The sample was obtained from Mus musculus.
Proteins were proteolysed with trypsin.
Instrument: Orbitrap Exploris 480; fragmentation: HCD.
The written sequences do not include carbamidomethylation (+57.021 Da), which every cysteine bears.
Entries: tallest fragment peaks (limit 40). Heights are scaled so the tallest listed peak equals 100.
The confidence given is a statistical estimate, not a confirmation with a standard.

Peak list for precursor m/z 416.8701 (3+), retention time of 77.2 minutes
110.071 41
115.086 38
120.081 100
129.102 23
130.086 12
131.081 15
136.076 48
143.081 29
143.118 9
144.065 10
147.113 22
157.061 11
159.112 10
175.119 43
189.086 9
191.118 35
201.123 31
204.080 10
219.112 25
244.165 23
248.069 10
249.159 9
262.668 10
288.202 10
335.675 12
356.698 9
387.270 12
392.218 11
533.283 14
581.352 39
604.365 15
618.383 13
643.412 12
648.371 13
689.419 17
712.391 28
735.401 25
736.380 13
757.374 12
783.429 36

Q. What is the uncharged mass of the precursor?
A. 1247.588 Da, obtained as 3 × (m/z − 1.00728).

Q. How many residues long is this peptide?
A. A total of 11 residues.

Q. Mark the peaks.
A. 175.12 -> y(1), 387.27 -> y(3), 262.67 -> y(4)^2, 581.35 -> y(5), 712.39 -> y(6), 356.70 -> y(6)^2, 783.43 -> y(7), 392.22 -> y(7)^2, 248.07 -> b(2), 110.07 -> immonium H, 120.08 -> immonium F

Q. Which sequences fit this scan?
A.
#1 SCAFAMGHLVR, 99%

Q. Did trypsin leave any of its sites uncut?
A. No site was missed.